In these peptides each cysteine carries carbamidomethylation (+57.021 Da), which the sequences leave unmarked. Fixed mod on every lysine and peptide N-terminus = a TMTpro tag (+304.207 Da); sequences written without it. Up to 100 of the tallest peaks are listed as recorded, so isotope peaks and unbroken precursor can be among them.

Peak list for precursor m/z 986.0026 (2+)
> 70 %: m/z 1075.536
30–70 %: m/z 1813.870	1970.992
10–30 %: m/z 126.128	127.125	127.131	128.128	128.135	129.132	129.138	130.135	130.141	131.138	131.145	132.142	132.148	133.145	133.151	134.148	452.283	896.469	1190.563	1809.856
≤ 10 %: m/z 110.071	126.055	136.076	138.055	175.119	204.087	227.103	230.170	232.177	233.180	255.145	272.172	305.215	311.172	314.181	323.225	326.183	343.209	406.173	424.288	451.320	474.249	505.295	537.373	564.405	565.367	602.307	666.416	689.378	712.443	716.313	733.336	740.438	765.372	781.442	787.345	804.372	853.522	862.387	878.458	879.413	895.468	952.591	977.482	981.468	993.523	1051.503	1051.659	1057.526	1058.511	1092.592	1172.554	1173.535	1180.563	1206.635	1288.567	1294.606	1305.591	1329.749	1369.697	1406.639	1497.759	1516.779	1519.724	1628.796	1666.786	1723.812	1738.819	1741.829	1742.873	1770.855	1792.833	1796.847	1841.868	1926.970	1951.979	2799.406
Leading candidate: FITDDPVNYQMAPR
Match confidence: firm, 99%
PTMs: only the fixed ones
Formula: C82[13C]7H136N20[15N]2O26S
Bonds covered: 13 of 13
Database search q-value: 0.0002
Organism: Rattus norvegicus
Residues whose order the peaks leave open: none
Ion assignments: 126.128 (reporter ion), 127.125 (reporter ion), 127.131 (reporter ion), 128.128 (reporter ion), 128.135 (reporter ion), 129.132 (reporter ion), 129.138 (reporter ion), 130.135 (reporter ion), 130.141 (reporter ion), 131.138 (reporter ion), 131.145 (reporter ion), 132.142 (reporter ion), 132.148 (reporter ion), 133.145 (reporter ion), 133.151 (reporter ion), 134.148 (reporter ion), 136.076 (Imm-Y), 175.119 (y1), 255.145 (y2-NH3), 272.172 (y2), 305.215 (whole tag), 311.172 (PVN internal), 326.183 (y3-NH3), 343.209 (y3), 406.173 (NYQ internal), 424.288 (a1), 452.283 (b1), 474.249 (y4), 537.373 (a2), 565.367 (b2), 602.307 (y5), 666.416 (b3), 733.336 (PVNYQM internal), 765.372 (y6), 781.442 (b4), 862.387 (y7-NH3), 878.458 (b5-H2O), 879.413 (y7), 896.469 (b5), 977.482 (precursor-NH3²⁺), 993.523 (b6), 1058.511 (y9-NH3), 1075.536 (y9), 1092.592 (b7), 1172.554 (y10-H2O), 1173.535 (y10-NH3), 1190.563 (y10), 1206.635 (b8), 1288.567 (y11-NH3), 1305.591 (y11), 1369.697 (b9), 1406.639 (y12), 1497.759 (b10), 1519.724 (y13), 1628.796 (b11), 1970.992 (precursor)

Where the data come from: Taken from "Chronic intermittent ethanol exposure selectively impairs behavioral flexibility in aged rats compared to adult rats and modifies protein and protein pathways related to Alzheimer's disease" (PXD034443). The sample comes from Rattus norvegicus. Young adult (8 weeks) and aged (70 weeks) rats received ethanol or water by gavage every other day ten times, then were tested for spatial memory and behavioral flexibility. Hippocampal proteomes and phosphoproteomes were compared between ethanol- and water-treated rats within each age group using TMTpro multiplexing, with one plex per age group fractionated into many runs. The sample: material: hippocampus; time: young adult (8 weeks old at start); tmt mix: ethanol gavage and water gavage rats; fraction: 2. Protease for the digest: trypsin. Instrument | Q Exactive HF.